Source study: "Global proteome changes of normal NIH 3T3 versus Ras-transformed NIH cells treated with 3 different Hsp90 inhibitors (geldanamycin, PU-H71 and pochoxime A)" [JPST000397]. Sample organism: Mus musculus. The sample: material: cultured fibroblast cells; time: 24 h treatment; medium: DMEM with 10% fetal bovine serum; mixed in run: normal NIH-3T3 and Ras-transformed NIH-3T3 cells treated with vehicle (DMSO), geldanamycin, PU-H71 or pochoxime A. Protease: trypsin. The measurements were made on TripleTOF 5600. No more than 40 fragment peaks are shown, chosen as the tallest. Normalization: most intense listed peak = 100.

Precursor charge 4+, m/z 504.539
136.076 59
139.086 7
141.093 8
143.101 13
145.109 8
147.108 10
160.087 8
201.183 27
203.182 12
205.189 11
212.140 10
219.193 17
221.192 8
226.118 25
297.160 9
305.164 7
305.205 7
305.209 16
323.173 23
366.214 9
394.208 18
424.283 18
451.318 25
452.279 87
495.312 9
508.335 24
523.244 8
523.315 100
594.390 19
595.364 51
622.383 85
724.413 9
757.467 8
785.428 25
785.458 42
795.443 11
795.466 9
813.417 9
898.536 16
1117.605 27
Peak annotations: [(451.32, "y1 +K[iTRAQ8plex]"), (508.34, "y2 +G"), (595.36, "y3 +S"), (724.41, "y4 +E"), (795.44, "y5 +A"), (1117.61, "y8 +PPQ"), (452.28, "b1 +[iTRAQ8plex]-F"), (523.32, "b2 +A"), (622.38, "b3 +V"), (785.46, "b4 +Y"), (898.54, "b5 +L"), (424.28, "a1"), (495.31, "a2"), (594.39, "a3"), (226.12, "internal PQ"), (394.21, "internal PPQA"), (523.24, "internal PPQAE"), (136.08, "Imm-Y"), (305.21, "cleaved tag")]
Peptide call: [iTRAQ8plex]-FAVYLPPQAESGK[iTRAQ8plex] [almost certain, 99%]
Modified residues: an iTRAQ 8-plex tag on the N-terminus and an iTRAQ 8-plex tag on K13
Chemical formula: C80[13C]14H147N21[15N]2O25
Calculated monoisotopic mass: 2014.1349 Da
Matched intensity: 72%
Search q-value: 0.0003
From protein: S-formylglutathione hydrolase (Esd, Q9R0P3)
Organism: Mus musculus
Neutral mass: 2014.127 Da
Stretches of unproven order: P6-Q8